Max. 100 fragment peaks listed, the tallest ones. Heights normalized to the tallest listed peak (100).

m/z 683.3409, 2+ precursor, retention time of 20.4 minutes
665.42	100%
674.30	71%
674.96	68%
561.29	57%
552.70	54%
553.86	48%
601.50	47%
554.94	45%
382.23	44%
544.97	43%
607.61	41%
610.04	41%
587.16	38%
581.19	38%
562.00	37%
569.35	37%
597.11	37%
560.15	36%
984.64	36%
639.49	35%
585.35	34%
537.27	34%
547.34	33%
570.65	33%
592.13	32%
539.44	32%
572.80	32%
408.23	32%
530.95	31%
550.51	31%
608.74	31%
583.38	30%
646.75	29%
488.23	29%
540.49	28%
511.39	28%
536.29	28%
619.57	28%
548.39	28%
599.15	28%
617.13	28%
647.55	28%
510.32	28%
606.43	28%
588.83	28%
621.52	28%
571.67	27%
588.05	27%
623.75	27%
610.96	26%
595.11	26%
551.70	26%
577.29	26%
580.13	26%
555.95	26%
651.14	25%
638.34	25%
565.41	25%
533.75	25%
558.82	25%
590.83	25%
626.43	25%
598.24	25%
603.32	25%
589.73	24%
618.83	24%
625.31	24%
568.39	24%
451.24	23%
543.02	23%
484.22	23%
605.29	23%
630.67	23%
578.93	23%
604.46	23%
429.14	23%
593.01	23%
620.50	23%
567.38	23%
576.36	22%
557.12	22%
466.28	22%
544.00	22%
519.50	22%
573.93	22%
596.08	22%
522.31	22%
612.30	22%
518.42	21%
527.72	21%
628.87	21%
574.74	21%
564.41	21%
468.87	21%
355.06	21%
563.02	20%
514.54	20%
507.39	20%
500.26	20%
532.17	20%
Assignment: EN[Deamidated]HSGSHKDIIK
Probability: 0.95
Next best: none in contention
Mods: deamidation on N2
Formula: C57H92N18O21
Error: -0.9 ppm
Intensity explained: 9%
Bonds covered: 3 of 11
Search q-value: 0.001
Measured neutral mass: 1364.667 Da
What each peak is:
  488.23 y4
  984.64 y9
  561.29 y10^2
  382.23 b3
  451.24 b4-H2O
  674.30 prec-H2O^2

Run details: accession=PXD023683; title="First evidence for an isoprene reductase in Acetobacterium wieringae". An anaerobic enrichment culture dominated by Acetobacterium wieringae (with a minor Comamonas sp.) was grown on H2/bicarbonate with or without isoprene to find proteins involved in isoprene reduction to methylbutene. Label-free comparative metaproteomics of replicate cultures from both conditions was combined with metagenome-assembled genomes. Recorded for this sample: organism: enrichment culture (Acetobacterium wieringae and Comamonas sp.); material: cells; medium: H2/bicarbonate minimal medium; treatment: no isoprene; time: 10 days. The enzyme used for digestion was trypsin. Setup: Orbitrap Fusion Lumos, HCD. Fragment m/z values are accurate only to about 0.5.